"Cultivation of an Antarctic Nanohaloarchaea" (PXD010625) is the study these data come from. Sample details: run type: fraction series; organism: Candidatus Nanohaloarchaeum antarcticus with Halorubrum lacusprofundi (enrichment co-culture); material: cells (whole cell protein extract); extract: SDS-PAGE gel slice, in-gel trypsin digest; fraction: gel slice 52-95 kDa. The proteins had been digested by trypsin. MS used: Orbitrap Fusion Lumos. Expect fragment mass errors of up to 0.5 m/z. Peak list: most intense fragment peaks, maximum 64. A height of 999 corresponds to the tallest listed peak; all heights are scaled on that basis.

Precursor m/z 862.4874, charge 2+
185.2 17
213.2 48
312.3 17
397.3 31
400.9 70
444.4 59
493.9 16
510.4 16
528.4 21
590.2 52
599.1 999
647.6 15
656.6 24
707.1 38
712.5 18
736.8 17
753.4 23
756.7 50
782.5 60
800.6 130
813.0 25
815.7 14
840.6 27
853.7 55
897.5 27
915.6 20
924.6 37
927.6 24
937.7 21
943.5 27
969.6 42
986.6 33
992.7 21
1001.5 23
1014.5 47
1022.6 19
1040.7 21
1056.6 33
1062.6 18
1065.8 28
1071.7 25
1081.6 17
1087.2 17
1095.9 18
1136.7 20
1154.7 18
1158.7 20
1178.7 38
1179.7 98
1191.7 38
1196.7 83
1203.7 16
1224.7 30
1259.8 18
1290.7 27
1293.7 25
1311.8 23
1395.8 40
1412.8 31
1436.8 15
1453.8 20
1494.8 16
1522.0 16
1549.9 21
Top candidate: VLVTDPIADAGLDRLR
Confidence in the match: 0.99
Also possible: none
Mods: none
Theoretical neutral mass: 1722.9628 Da
Mass error: -1.5 ppm
Explained intensity: 70%
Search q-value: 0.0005
Explained peaks: y_3+ at 444.4, y_7+ at 800.6, y_9+ at 986.6, y_11+ at 1196.7, y_11++ at 599.1, y_12+ at 1311.8, y_12++ at 656.6, y_13+ at 1412.8, y_13++ at 707.1, y_14++ at 756.7, y_15++ at 813.0, b_2+ at 213.2, b_3+ at 312.3, b_5+ at 528.4, b_9+ at 924.6, b_14+ at 1436.8, b_15+ at 1549.9, y_7-H2O+ at 782.5, y_8-H2O+ at 897.5, y_9-NH3+ at 969.6, y_10-H2O+ at 1081.6, y_11-H2O+ at 1178.7, y_11-NH3+ at 1179.7, y_12-H2O+ at 1293.7, y_13-NH3+ at 1395.8, a_2+ at 185.2, precursor-H2O++ at 853.7